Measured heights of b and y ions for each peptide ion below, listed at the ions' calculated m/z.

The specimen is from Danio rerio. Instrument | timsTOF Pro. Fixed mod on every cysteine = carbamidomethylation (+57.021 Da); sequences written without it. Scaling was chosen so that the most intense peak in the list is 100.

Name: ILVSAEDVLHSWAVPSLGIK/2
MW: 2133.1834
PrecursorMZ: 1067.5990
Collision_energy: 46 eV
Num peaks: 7
614.387 65 y6
713.456 100 y7
728.383 32 b7
784.493 97 y8
827.451 62 b8
970.572 82 y9
1164.626 85 b11

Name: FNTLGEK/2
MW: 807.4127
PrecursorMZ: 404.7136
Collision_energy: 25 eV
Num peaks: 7
262.119 26 b2
276.155 21 y2
333.177 100 y3
363.166 12 b3
446.261 41 y4
547.309 47 y5
661.352 54 y6

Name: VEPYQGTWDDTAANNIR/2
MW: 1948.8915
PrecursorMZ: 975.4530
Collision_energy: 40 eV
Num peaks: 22
229.118 48 b2
288.203 42 y2
326.171 49 b3
402.246 56 y3
489.234 54 b4
516.289 45 y4
587.326 81 y5
617.293 99 b5
658.363 49 y6
674.314 64 b6
759.411 100 y7
775.362 34 b7
874.438 47 y8
961.441 48 b8
989.465 25 y9
1076.468 11 b9
1175.544 11 y10
1191.495 13 b10
1276.592 12 y11
1333.613 36 y12
1461.672 10 y13
1548.660 52 b14

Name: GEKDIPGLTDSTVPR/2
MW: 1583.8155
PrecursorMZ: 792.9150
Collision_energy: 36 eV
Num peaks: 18
272.172 49 y2
315.166 49 b3
371.240 16 y3
430.193 100 b4
472.288 25 y4
543.277 38 b5
559.320 14 y5
640.330 19 b6
674.347 34 y6
697.352 30 b7
775.394 35 y7
810.436 8 b8
888.479 7 y8
945.500 8 y9
1026.510 21 b10
1042.553 22 y10
1155.637 28 y11
1270.664 7 y12

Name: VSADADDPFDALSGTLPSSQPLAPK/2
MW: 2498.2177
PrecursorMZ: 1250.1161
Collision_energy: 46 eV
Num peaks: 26
244.166 7 y2
315.203 13 y3
373.172 19 b4
428.287 28 y4
444.209 35 b5
525.340 100 y5
559.236 30 b6
653.398 39 y6
674.263 72 b7
740.430 17 y7
771.316 30 b8
827.462 18 y8
918.384 49 b9
924.515 60 y9
1033.411 27 b10
1037.599 23 y10
1104.448 16 b11
1138.647 14 y11
1195.668 7 y12
1217.532 36 b12
1282.700 38 y13
1304.564 6 b13
1395.784 14 y14
1462.633 21 b15
1466.821 6 y15
1575.717 6 b16